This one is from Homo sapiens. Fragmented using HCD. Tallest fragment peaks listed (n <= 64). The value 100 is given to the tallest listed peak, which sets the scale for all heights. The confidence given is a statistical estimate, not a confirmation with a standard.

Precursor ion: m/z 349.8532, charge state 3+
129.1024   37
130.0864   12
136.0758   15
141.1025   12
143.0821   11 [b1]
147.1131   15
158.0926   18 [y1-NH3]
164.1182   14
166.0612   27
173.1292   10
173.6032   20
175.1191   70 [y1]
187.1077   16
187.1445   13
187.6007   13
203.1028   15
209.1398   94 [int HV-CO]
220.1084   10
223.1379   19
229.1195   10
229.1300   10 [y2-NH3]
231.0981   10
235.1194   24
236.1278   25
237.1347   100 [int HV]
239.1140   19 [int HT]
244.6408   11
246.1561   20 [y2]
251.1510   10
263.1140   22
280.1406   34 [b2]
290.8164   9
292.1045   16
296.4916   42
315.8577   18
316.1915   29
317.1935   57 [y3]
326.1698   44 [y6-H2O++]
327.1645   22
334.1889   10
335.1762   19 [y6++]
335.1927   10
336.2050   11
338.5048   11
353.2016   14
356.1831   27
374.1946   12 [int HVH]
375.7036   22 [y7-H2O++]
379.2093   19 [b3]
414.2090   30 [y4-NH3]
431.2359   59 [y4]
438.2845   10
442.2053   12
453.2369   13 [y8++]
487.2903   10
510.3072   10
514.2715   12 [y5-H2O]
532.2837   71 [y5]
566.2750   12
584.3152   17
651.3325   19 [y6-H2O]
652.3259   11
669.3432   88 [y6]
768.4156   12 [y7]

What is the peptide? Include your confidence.
1. [Carbamyl]-VHVHTNAAR	0.99

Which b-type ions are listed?
b1, b2 and b3.

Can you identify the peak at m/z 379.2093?
The m/z 379.2093 peak is b3, meaning the first 3 residues (VHV), charge 1+.

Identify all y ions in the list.
y1, y2, y3, y4, y5, y6, y7 and y8.

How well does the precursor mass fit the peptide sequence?
Error +0.8 ppm vs. calculated m/z 349.8529.